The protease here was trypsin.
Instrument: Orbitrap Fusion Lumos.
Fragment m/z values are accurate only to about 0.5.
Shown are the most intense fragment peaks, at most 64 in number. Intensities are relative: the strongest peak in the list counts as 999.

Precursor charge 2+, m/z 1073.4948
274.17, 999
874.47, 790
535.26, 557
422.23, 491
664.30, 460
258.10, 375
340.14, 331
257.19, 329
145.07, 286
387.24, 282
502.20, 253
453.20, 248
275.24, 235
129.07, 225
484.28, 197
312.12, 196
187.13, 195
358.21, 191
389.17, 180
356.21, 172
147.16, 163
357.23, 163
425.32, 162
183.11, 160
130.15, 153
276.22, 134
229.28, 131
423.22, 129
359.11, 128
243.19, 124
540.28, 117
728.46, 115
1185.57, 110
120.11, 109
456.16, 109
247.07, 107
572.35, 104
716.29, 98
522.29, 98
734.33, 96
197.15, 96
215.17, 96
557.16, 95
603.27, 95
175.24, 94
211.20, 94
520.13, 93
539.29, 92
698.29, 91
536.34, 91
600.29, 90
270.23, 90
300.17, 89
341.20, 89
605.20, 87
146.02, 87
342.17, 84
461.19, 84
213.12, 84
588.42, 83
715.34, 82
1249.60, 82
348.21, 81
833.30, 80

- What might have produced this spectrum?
  1. SGEIDMTYNNM[Oxidation]PIELFQK (confidence 99%)

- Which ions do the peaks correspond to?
  120.11	immonium F
129.07	y1-H2O
145.07	b2
147.16	y1
257.19	y2-H2O
258.10	y2-NH3
274.17	b3
387.24	b4
422.23	y3
423.22	y3 isotope
484.28	b5-H2O
502.20	b5
535.26	y4
536.34	y4 isotope
605.20	a6
664.30	y5
716.29	b7-H2O
734.33	b7
874.47	y7
1249.60	y10

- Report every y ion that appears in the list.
  y1, y3, y4, y5, y7 and y10.